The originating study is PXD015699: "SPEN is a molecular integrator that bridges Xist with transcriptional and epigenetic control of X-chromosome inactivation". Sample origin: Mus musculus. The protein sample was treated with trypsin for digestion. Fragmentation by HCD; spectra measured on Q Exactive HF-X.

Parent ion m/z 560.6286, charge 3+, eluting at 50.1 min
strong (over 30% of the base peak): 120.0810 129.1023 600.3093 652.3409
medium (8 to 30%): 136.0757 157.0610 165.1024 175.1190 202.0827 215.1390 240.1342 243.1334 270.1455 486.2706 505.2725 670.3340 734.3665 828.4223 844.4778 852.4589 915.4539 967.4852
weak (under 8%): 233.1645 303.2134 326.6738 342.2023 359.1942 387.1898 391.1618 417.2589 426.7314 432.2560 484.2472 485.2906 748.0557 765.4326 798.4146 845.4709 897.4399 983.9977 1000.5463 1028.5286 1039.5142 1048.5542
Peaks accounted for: y1 +R 175.1190, y4 +SKD 505.2725, y5 +F 652.3409, y5(2+) 326.6738, y6 +I 765.4326, y7 +S 852.4589, y7(2+) 426.7314, y8 +D 967.4852, y8(2+) 484.2472, b4 486.2706, b5 +N 600.3093, b7 +ID 828.4223, b8 +S 915.4539, b9 +I 1028.5286, b8-H2O 897.4399, a9 1000.5463, Imm-F 120.0810
Candidates, best first: {"RESLNIDSIFSKDR": "confident"}
Modified residues: none; Formula: C71H118N22O25; Theoretical neutral mass: 1678.8638 Da; Mass error: +0.1 ppm; Matched intensity: 53%; Measured neutral mass: 1678.864 Da